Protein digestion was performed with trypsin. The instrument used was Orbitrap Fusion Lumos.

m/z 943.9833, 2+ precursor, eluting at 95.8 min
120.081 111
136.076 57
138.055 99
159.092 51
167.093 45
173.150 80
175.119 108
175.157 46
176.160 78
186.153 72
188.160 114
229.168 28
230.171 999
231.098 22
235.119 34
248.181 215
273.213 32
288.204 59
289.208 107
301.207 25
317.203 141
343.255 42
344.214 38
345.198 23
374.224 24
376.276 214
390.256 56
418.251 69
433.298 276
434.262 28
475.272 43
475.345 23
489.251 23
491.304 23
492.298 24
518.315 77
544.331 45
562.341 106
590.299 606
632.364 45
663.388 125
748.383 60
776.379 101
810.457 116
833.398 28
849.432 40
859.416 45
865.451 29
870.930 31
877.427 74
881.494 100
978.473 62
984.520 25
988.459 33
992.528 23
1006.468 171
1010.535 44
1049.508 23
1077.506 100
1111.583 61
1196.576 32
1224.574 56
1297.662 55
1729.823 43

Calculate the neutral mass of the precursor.
The expression (m/z − 1.00728) × 2 evaluates to 1885.952 Da.

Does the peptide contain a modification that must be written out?
Yes (a TMT 6/10/11-plex tag on the N-terminus and a TMT 6/10/11-plex tag on K13).

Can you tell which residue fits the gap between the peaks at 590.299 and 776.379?
The gap equals 186.080 and corresponds to tryptophan (W), which has a residue mass of 186.079.

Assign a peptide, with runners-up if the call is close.
[+229.1629]-STGDWTEAFTEGK[+229.1629] [very strong]

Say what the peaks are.
imm. F = 120.08, imm. W = 159.09, cleaved tag = 230.17, int. TE = 231.10, a1+ = 289.21, b1+ = 317.20, y1+ = 376.28, a2+ = 390.26, b2+ = 418.25, y2+ = 433.30, b3+ = 475.27, y3-H2O+ = 544.33, y3+ = 562.34, b4+ = 590.30, y4+ = 663.39, a5+ = 748.38, b5+ = 776.38, y5+ = 810.46, a6+ = 849.43, b6-H2O+ = 859.42, b6+ = 877.43, y6+ = 881.49, a7+ = 978.47, b7-H2O+ = 988.46, y7-H2O+ = 992.53, b7+ = 1006.47, y7+ = 1010.54, a8+ = 1049.51, b8+ = 1077.51, y8+ = 1111.58, a9+ = 1196.58, b9+ = 1224.57, y9+ = 1297.66

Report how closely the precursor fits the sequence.
Error in ppm: +3.0 (calculated m/z 943.9805).

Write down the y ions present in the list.
y1, y2, y3, y4, y5, y6, y7, y8 and y9.

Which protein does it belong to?
Reticulon-3 (Rtn3, Q9ES97), residues 387 to 399.